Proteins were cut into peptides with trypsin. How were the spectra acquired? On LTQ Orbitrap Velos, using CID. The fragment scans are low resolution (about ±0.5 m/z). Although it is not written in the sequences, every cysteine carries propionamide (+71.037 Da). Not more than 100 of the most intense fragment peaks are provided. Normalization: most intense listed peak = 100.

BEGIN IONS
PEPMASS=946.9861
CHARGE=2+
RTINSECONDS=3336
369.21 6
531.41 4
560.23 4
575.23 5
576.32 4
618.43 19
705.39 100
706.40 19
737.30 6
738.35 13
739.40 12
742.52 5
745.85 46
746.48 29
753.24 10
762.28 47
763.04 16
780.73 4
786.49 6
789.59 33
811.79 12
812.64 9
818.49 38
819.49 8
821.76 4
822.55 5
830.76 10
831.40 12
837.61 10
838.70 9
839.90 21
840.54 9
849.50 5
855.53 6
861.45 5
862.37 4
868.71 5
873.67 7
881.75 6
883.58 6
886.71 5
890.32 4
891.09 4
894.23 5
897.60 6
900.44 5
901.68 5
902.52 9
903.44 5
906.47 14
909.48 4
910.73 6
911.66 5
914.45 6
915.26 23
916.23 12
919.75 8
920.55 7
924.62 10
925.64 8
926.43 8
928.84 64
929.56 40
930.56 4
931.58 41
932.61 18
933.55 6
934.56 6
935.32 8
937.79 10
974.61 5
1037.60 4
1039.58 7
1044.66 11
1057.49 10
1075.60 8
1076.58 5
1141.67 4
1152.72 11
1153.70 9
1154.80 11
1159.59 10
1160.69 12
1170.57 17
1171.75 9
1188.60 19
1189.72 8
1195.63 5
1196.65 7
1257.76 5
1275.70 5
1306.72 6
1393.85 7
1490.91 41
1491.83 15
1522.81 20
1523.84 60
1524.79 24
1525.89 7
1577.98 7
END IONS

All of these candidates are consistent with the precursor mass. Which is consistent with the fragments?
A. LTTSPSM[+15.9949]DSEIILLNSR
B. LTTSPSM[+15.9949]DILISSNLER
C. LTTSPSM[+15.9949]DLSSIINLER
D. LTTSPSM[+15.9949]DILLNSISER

(B)
Per candidate, the matched b and y ions number 11 for A, 19 for B, 13 for C and 16 for D.

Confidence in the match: almost certain, 99%
Fragment matches:
531.41  y4
618.43  y5
705.39  y6
745.85  y13²⁺
789.59  y14²⁺
818.49  y7
819.49  y7 isotope
831.40  b8-H2O
839.90  y15²⁺
849.50  b8
914.45  y8-NH3
931.58  y8
932.61  y8 isotope
1044.66  y9
1057.49  b10-H2O
1075.60  b10
1076.58  b10 isotope
1141.67  y10-H2O
1159.59  y10
1160.69  a11
1170.57  b11-H2O
1171.75  b11-H2O isotope
1188.60  b11
1189.72  b11 isotope
1257.76  b12-H2O
1275.70  b12
1306.72  y11
1393.85  y12
1490.91  y13
1491.83  y13 isotope
1577.98  y14